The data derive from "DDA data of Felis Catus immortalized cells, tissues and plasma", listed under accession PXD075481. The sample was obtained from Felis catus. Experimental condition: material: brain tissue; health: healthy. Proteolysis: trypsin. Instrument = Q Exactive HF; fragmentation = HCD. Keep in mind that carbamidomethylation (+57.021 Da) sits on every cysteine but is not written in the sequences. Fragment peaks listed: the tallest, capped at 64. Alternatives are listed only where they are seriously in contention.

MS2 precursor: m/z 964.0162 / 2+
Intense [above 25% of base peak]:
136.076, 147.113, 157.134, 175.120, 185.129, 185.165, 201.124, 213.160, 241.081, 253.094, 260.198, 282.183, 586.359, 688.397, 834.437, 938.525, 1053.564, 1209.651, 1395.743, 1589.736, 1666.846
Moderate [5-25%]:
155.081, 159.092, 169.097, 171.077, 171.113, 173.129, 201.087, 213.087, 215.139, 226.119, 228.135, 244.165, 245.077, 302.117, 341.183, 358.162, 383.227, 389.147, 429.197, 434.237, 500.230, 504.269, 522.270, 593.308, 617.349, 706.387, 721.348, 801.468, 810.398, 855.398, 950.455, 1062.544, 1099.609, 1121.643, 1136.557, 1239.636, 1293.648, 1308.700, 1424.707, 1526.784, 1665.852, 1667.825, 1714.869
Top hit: VISTMSVGVDHLALDEIK (secure, 99%)
Mods: none; Bond coverage: 13 of 17; Taxon: Felis catus; Order taken from the database: V1-I2, S3-T4, G8-V9, D15-E16
Annotation: 147.113 -> y1 | 185.165 -> a2 | 213.160 -> b2 | 260.198 -> y2 | 282.183 -> b3-H2O | 358.162 -> LDE internal | 383.227 -> b4-H2O | 429.197 -> ALDE internal | 504.269 -> y4 | 617.349 -> y5 | 688.397 -> y6 | 801.468 -> y7 | 938.525 -> y8 | 1053.564 -> y9 | 1209.651 -> y11 | 1239.636 -> b12 | 1308.700 -> y12 | 1395.743 -> y13 | 1526.784 -> y14 | 1667.825 -> b16 | 1714.869 -> y16